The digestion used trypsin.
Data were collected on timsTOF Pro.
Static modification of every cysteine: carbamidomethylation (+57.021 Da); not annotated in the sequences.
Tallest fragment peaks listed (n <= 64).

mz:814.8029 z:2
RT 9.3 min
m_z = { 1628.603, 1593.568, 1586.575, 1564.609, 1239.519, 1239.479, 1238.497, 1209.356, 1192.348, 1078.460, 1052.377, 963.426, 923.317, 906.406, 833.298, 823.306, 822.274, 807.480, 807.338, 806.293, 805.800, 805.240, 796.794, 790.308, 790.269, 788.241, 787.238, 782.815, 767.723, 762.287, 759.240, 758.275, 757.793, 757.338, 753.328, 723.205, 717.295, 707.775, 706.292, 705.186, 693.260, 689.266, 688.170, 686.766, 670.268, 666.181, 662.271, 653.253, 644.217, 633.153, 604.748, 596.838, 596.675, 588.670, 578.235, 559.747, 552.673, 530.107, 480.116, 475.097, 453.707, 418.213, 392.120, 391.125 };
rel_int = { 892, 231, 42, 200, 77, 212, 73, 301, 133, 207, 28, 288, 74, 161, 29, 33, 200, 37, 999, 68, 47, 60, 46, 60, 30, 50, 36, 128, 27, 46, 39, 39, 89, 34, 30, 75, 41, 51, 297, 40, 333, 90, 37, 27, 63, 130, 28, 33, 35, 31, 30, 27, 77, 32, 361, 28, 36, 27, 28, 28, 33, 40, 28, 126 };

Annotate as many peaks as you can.
578.235 → y4+
706.292 → y5+ +Q
807.338 → y6+ +T
906.406 → y7+ +V
453.707 → y7++
963.426 → y8+ +G
1078.460 → y9+ +D
1238.497 → y10+ +C
693.260 → y11++ +M(+15.99)
391.125 → b3+ +DQM(+15.99)
666.181 → b5+ +CD
723.205 → b6+ +G
822.274 → b7+ +V
923.317 → b8+ +T
689.266 → y5-NH3+
790.308 → y6-NH3+
705.186 → b6-H2O+
758.275 → b7-CH4SO+
805.240 → b7-NH3+
805.800 → prec-H2O++
806.293 → prec-NH3++
1628.603 → prec+

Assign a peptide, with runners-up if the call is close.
{"DQM(+15.99)CDGVTQCQDR": "99%"}

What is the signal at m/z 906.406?
At m/z 906.406 the ion is y7+, which denotes the last 7 residues (VTQCQDR), charge 1+.

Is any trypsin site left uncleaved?
No.

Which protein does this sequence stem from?
Very low-density lipoprotein receptor-like (lrp13, A0A8C9ZWA4, Sander lucioperca), residues 86 to 98.